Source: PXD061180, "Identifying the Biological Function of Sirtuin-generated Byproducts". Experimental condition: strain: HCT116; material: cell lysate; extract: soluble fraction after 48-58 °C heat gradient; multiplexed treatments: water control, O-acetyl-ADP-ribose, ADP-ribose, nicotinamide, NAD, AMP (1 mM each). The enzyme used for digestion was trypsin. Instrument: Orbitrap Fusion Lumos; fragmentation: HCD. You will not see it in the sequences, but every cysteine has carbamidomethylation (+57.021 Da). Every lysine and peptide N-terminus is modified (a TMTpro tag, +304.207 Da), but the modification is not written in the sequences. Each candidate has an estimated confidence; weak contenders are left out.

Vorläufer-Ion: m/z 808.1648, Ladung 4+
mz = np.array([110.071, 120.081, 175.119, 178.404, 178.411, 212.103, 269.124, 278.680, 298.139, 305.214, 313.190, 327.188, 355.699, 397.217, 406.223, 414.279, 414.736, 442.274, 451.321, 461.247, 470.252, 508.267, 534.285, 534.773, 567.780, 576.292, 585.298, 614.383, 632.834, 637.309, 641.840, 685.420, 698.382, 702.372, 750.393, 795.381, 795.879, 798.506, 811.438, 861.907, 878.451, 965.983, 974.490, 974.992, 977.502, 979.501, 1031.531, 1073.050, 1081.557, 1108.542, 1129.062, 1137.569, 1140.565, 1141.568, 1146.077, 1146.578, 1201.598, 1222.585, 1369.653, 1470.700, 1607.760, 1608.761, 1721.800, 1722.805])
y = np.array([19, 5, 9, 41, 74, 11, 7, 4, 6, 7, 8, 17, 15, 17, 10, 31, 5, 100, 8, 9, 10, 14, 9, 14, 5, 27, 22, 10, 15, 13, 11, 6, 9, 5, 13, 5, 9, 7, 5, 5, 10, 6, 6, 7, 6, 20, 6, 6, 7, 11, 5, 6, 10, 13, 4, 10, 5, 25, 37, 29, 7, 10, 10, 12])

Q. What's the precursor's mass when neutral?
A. 3228.630 Da = 4 × (m/z − 1.00728).

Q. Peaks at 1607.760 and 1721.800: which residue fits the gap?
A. Observed difference: 114.040. Matching residue: asparagine (N). Residue mass: 114.043.

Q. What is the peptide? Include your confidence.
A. {"HPNGTQETILLNHTFNETQIEWFR": "99%"}

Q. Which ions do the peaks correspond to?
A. {"y1": 175.119, "y3": 508.267, "y4": 637.309, "y5": 750.393, "y6": 878.451, "y7": 979.501, "y8": 1108.542, "y9": 1222.585, "y10": 1369.653, "y11": 1470.700, "y12": 1607.760, "y13": 1721.800, "y15 2+": 974.490, "y17 2+": 1081.557, "y18 2+": 1146.077, "b1": 442.274, "b3 2+": 327.188, "b4 2+": 355.699, "b5": 811.438, "b5 2+": 406.223, "b6 2+": 470.252, "b7 2+": 534.773, "b8 2+": 585.298, "b9 2+": 641.840, "b10 2+": 698.382, "y12-H2O 2+": 795.381, "y15-NH3 2+": 965.983, "y17-NH3 2+": 1073.050, "y18-NH3 2+": 1137.569, "y19-NH3 2+": 1201.598, "b5-H2O 2+": 397.217, "b6-H2O 2+": 461.247, "b8-H2O 2+": 576.292, "b9-H2O 2+": 632.834, "a1": 414.279, "int. PN": 212.103, "int. PNG": 269.124, "immonium H": 110.071, "immonium F": 120.081, "tag ion": 305.214, "y12-H2O 2+ M+1": 795.879, "y15 2+ M+1": 974.992, "y18 2+ M+1": 1146.578, "y12 M+1": 1608.761, "y13 M+1": 1722.805}

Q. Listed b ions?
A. b1, b3, b4, b5, b6, b7, b8, b9 and b10.

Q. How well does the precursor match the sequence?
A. Taking 808.1642 as the calculated m/z, the error equals +0.7 ppm.

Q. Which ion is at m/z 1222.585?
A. For m/z 1222.585, the assignment is y9: the last 9 residues (NETQIEWFR), charge 1+.